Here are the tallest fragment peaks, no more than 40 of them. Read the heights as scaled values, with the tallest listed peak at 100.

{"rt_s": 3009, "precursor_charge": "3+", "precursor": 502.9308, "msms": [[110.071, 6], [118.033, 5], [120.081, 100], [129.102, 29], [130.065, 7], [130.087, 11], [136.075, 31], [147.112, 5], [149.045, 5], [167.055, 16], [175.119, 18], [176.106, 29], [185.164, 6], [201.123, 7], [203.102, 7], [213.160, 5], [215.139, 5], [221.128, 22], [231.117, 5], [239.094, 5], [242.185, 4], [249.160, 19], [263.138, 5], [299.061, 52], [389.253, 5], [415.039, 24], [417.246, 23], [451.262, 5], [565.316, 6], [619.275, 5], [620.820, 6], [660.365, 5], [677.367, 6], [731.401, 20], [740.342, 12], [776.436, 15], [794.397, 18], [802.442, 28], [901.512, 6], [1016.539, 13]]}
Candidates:
#1 FTELDVAAEKIDR, probability 99%
Mods: none | Theoretical neutral mass: 1505.7726 Da | Precursor mass error: -1.3 ppm | Matched intensity: 38% | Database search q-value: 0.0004 | Protein match: Angiotensinogen (AGT, P01019) | Cleavage: one end was not made by the enzyme | Order not fixed by the main ion series: F1-E3, E9-D12
Matched peaks: [(175.119, "y1"), (660.365, "y5"), (731.401, "y6"), (802.442, "y7"), (901.512, "y8"), (451.262, "y8²⁺"), (1016.539, "y9"), (565.316, "y10²⁺"), (231.117, "b2-H2O"), (221.128, "a2"), (120.081, "imm F")]

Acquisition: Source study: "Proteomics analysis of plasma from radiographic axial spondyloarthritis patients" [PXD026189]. The sample was obtained from Homo sapiens. Experimental condition: material: depleted plasma; treatment: adalimumab; clinical group: axial spondyloarthritis, responder. Proteins were subjected to digestion with trypsin. The mass spectrometer was Q Exactive HF.